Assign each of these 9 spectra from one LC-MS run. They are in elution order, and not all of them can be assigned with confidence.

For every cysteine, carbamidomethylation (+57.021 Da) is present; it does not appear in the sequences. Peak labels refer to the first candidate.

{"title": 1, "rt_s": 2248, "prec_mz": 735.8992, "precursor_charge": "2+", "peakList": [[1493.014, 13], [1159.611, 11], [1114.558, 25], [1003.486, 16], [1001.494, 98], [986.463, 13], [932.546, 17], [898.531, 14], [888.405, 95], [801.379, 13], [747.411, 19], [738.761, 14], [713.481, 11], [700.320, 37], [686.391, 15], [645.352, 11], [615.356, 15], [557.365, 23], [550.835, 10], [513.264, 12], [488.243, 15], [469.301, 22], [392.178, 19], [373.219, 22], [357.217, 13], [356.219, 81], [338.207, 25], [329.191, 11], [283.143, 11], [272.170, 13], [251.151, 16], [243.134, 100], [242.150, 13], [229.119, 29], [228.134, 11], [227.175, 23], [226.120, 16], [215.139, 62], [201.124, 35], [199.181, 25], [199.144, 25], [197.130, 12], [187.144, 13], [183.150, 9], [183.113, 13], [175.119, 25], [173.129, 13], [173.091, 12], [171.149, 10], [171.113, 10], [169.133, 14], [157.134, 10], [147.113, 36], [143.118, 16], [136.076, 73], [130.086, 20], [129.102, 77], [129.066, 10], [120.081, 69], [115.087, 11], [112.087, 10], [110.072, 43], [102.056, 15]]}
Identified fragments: 175.12 -> y1+ +R, 272.17 -> y2+ +P, 373.22 -> y3+ +T, 488.24 -> y4+ +D, 700.32 -> y6+ +PD, 801.38 -> y7+ +T, 888.41 -> y8+ +S, 1001.49 -> y9+ +I, 1114.56 -> y10+ +I, 243.13 -> b2+ +EI, 356.22 -> b3+ +L, 469.30 -> b4+ +I, 392.18 -> y7-H2O++, 338.21 -> b3-H2O+, 102.06 -> a1+, 215.14 -> a2+, 173.13 -> int IS-CO, 183.11 -> int IS-H2O, 199.18 -> int IL-CO, 201.12 -> int IS, 227.18 -> int IL, 112.09 -> Imm-R-NH3
Match: EILIISTPDDTPR picked at isotope +1 - very high
Chemical formula: C64H108N16O23; Calculated monoisotopic mass: 1468.7773 Da; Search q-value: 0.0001; Measured neutral mass: 1469.784 Da (M+1 peak)

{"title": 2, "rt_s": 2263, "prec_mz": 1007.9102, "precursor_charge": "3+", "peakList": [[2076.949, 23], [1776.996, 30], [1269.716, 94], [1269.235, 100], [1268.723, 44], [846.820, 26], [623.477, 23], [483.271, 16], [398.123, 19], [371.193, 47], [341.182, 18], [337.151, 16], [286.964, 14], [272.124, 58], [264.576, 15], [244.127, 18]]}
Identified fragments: 1268.72 -> y25++, 272.12 -> b3+ +GDV, 371.19 -> b4+ +V, 244.13 -> a3+, 1269.24 -> y25++ isotope
Match: GDVVLPVGQHIGAPAKPIVQKGDQVLAGQK picked at isotope +2 - low
Measured neutral mass: 3020.709 Da (M+2 peak)

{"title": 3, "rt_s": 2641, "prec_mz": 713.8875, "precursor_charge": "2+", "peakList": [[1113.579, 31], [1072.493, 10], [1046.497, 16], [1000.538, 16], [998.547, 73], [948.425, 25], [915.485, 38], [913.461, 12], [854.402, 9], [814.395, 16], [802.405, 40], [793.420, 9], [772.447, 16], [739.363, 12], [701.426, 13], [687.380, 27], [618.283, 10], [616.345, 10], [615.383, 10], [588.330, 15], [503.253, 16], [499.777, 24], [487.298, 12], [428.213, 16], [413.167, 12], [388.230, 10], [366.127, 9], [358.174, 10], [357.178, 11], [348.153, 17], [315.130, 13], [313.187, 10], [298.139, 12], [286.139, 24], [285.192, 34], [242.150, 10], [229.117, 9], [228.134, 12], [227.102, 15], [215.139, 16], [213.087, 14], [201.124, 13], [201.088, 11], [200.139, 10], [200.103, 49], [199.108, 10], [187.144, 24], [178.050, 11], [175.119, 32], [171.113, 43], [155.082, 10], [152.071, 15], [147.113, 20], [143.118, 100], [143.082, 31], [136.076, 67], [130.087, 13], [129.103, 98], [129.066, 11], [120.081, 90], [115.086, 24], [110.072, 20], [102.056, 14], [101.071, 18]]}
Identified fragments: 147.11 -> y1+ +K, 588.33 -> y6+, 701.43 -> y7+ +L, 772.45 -> y8+ +A, 998.55 -> y10+ +PE, 499.78 -> y10++, 1113.58 -> y11+ +D, 143.08 -> b2+ +AA, 200.10 -> b3+ +G, 313.19 -> b4+ +I, 428.21 -> b5+ +D, 129.10 -> y1-H2O+, 130.09 -> y1-NH3+, 115.09 -> a2+, 285.19 -> a4+, 242.15 -> int AGI, 286.14 -> int GID, 298.14 -> int PEA, 357.18 -> int AGID, 413.17 -> int DPEA, 102.06 -> Imm-E
Match: AAGIDPEALAEGAIK picked at isotope +1 - very high
Chemical formula: C62H104N16O22; Calculated monoisotopic mass: 1424.7511 Da; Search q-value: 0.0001; Measured neutral mass: 1425.760 Da (M+1 peak)

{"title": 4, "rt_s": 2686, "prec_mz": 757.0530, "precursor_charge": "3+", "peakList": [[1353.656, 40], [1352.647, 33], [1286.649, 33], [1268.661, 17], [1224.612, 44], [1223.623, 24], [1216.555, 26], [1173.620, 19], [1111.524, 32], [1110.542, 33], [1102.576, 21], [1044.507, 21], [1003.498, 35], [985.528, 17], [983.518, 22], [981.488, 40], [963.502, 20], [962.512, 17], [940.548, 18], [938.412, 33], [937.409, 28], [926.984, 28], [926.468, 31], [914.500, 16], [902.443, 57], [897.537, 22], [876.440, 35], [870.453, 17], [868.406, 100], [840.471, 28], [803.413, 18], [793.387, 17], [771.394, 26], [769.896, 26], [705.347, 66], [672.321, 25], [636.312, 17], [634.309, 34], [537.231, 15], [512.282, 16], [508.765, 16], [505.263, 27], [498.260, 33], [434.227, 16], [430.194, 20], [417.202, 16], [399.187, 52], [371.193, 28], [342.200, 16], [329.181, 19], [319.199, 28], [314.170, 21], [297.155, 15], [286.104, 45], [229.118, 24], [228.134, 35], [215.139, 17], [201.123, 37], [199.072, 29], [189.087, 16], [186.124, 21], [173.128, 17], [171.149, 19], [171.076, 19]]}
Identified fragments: 319.20 -> y3+ +ATK, 434.23 -> y4+ +D, 505.26 -> y5+ +A, 634.31 -> y6+ +E, 705.35 -> y7+ +A, 868.41 -> y8+ +Y, 981.49 -> y9+ +I, 1110.54 -> y10+ +E, 1223.62 -> y11+ +I, 1352.65 -> y12+ +E, 876.44 -> y16++, 417.20 -> b4+, 1044.51 -> b10+, 1286.65 -> b12+ +IE, 199.07 -> b2-H2O+, 286.10 -> b3-H2O+, 399.19 -> b4-H2O+, 498.26 -> b5-H2O+, 1268.66 -> b12-H2O+, 189.09 -> a2+, 314.17 -> int VVD, 371.19 -> int VVDG, 430.19 -> int DGKE, 1353.66 -> y12+ isotope
Match: ESSIVVDGKEIEIYAEADATK picked at isotope +2 - very high
Chemical formula: C98H159N23O38; Calculated monoisotopic mass: 2266.1216 Da; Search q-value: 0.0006; Measured neutral mass: 2268.137 Da (M+2 peak)

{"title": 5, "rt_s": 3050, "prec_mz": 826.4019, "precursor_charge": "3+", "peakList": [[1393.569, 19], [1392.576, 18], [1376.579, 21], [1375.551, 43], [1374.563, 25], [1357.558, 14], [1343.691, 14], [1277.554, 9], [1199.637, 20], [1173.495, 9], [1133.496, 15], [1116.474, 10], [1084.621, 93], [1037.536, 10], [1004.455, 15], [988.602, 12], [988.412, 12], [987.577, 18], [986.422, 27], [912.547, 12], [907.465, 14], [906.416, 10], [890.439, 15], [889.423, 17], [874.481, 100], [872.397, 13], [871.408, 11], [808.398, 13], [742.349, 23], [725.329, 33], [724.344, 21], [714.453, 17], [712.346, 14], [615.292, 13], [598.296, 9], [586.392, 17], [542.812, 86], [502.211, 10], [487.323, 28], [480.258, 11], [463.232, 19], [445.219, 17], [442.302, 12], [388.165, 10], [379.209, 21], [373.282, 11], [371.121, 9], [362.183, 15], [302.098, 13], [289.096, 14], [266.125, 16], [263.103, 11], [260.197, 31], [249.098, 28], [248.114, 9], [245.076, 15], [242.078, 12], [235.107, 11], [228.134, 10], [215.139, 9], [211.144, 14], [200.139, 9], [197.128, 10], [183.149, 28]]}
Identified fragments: 260.20 -> y2+ +IK, 373.28 -> y3+ +I, 487.32 -> y4+ +N, 586.39 -> y5+ +V, 714.45 -> y6+ +Q, 874.48 -> y7+ +C, 987.58 -> y8+ +I, 1084.62 -> y9+ +P, 542.81 -> y9++, 1199.64 -> y10+ +D, 1343.69 -> y12+ +GS, 266.13 -> b2+ +QH, 379.21 -> b3+ +L, 480.26 -> b4+ +T, 742.35 -> b6+ +FD, 889.42 -> b7+ +F, 445.22 -> b7++, 1004.46 -> b8+ +D, 1133.50 -> b9+ +E, 1277.55 -> b11+ +GS, 1392.58 -> b12+ +D, 248.11 -> b2-H2O+, 249.10 -> b2-NH3+, 362.18 -> b3-NH3+, 463.23 -> b4-NH3+, 724.34 -> b6-H2O+, 725.33 -> b6-NH3+, 871.41 -> b7-H2O+, 872.40 -> b7-NH3+, 986.42 -> b8-H2O+, 1116.47 -> b9-NH3+, 1173.50 -> b10-NH3+, 1374.56 -> b12-H2O+, 1375.55 -> b12-NH3+, 183.15 -> int PI-CO, 197.13 -> int LT-H2O, 200.14 -> int QV-CO, 211.14 -> int PI, 215.14 -> int LT, 228.13 -> int QV, 235.11 -> int FD-CO, 245.08 -> int DE, 263.10 -> int FD, 289.10 -> int CQ, 302.10 -> int DEG, 388.17 -> int CQV, 502.21 -> int CQVN, 712.35 -> int PICQVN, 1393.57 -> b12+ isotope
Match: QHLTFDFDEGSDPICQVNIIK picked at isotope +1 - very high
Chemical formula: C109H166N28O36S; Calculated monoisotopic mass: 2475.1740 Da; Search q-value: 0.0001; Measured neutral mass: 2476.184 Da (M+1 peak)

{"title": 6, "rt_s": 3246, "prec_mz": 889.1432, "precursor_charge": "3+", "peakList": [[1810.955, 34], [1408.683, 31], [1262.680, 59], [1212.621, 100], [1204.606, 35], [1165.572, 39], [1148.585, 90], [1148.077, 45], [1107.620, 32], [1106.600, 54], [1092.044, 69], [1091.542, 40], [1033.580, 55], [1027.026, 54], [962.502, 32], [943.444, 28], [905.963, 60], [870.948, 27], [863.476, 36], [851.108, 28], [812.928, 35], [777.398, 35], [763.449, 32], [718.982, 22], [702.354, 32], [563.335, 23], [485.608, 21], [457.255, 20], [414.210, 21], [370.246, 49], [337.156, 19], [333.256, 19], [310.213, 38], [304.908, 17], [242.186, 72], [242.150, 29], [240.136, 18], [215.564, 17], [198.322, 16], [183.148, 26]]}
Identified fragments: 863.48 -> y8+, 1106.60 -> y10+ +DK, 1262.68 -> y12+ +GV, 812.93 -> y15++ +SFQ, 905.96 -> y17++ +AD, 962.50 -> y18++ +I, 1027.03 -> y19++ +E, 1091.54 -> y20++ +E, 1148.08 -> y21++ +L, 851.11 -> y23+++ +KQ, 242.19 -> b2+ +LK, 370.25 -> b3+ +Q, 414.21 -> y4-NH3+, 1092.04 -> y20++ isotope, 1148.59 -> y21++ isotope
Match: LKQLEEIADSFQGVDKTFAIQAGR picked at isotope +1 - high
Chemical formula: C118H190N32O38; Calculated monoisotopic mass: 2663.3919 Da; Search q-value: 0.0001; Measured neutral mass: 2664.408 Da (M+1 peak)

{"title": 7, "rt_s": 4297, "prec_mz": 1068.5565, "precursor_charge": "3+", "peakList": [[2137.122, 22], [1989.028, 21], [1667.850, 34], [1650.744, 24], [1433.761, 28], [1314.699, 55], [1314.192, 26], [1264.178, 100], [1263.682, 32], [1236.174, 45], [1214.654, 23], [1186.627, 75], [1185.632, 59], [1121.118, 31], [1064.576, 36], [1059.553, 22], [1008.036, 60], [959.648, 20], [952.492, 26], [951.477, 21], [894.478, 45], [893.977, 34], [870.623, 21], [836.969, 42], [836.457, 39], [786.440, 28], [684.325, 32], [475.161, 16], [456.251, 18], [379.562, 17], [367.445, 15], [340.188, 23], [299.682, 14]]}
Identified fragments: 836.46 -> y15++, 893.98 -> y16++ +D, 951.48 -> y17++ +D, 1008.04 -> y18++ +I, 1064.58 -> y19++ +I, 1121.12 -> y20++ +L, 1185.63 -> y21++ +E, 1263.68 -> y23++ +GV, 1314.19 -> y24++ +T, 894.48 -> y16++ isotope, 1264.18 -> y23++ isotope, 1314.70 -> y24++ isotope
Match: ALENM(ox)TGVELIIDDTPEAVVLSSFNPVRR picked at isotope +2 - moderate; alternatively ALEN(deam)M(ox)TGVELIIDDTPEAVVLSSFNPVRR picked at isotope +1 - very low
Either deamidation, or the instrument picked a heavier isotope.
Measured neutral mass: 3202.648 Da (M+2 peak)

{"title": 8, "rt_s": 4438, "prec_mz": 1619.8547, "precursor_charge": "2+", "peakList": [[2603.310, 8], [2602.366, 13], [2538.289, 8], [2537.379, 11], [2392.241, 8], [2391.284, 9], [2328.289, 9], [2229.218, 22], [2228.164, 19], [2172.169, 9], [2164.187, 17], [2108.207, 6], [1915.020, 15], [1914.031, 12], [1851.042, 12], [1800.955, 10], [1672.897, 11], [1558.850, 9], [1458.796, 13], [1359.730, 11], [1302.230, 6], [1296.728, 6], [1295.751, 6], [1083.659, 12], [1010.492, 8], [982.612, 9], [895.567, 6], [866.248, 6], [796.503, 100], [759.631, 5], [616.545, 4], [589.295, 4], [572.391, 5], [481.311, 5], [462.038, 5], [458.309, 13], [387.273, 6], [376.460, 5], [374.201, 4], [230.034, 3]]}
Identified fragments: 387.27 -> y3+ +VLR, 458.31 -> y4+ +A, 796.50 -> y7+ +PQI, 895.57 -> y8+ +V, 982.61 -> y9+ +S, 1083.66 -> y10+ +T, 1359.73 -> y12+ +M(ox)E, 1458.80 -> y13+ +V, 1672.90 -> y15+ +DV, 1800.96 -> y16+ +Q, 1914.03 -> y17+ +L, 2228.16 -> y21+, 2391.28 -> y22+ +Y, 1010.49 -> b8+, 2164.19 -> y21-CH4SO+, 2603.31 -> b24-CH4SO+, 589.30 -> int PLYGGT, 1915.02 -> y17+ isotope
Match: IVYTCPLYGGTVLQDVVM(ox)ETSVPQIAVLR picked at isotope +1 - high
Chemical formula: C145H237N35O44S2; Calculated monoisotopic mass: 3236.6825 Da; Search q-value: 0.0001; Measured neutral mass: 3237.695 Da (M+1 peak)

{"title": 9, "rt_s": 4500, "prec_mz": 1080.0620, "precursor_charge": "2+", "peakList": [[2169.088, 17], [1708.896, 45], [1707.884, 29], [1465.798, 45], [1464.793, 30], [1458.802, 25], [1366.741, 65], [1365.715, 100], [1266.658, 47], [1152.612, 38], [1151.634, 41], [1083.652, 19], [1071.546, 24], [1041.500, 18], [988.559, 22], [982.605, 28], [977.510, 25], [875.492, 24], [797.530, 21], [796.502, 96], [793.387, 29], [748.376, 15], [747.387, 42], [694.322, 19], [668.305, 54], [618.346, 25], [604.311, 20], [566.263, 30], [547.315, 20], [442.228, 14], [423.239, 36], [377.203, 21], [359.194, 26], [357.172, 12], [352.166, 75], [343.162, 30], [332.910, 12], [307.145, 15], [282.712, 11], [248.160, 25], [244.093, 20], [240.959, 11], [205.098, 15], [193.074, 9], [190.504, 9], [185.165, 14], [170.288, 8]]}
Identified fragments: 248.16 -> y2+ +TK, 377.20 -> y3+ +E, 547.32 -> y5+ +GI, 618.35 -> y6+ +A, 747.39 -> y7+ +E, 875.49 -> y8+ +K, 988.56 -> y9+ +L, 1151.63 -> y10+ +Y, 1266.66 -> y11+ +D, 1365.72 -> y12+ +V, 1464.79 -> y13+ +V, 1707.88 -> y15+ +DQ, 977.51 -> y17++ +FV, 205.10 -> b2+ +FG, 352.17 -> b3+ +F, 566.26 -> b5+ +VD, 694.32 -> b6+ +Q, 793.39 -> b7+ +V, 359.19 -> y3-H2O+, 244.09 -> int DQ, 343.16 -> int VDQ, 442.23 -> int VDQV, 1465.80 -> y13+ isotope, 1708.90 -> y15+ isotope
Match: FGFVDQVVDYLKEAGIETK picked at isotope +1 - very high
Chemical formula: C100H152N22O31; Calculated monoisotopic mass: 2157.0994 Da; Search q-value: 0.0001; Measured neutral mass: 2158.109 Da (M+1 peak)

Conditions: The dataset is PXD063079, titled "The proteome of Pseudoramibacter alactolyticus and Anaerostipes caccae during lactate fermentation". The study's record names Anaerostipes caccae and Pseudoramibacter alactolyticus. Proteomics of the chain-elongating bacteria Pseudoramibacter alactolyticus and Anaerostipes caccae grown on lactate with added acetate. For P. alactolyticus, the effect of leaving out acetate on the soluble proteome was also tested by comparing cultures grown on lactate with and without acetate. Mid-exponential cell pellets lysed by bead beating in deoxycholate/B-PER, TCA precipitation, reduction/alkylation, trypsin digestion, C18 tip cleanup; label-free nanoLC-MS/MS on Q Exactive, C18, positive mode, Top10 DDA. Conditions of this sample: material: cells; time: mid-exponential phase. Cleaved with trypsin. MS2 spectra: HCD, acquired on Q Exactive.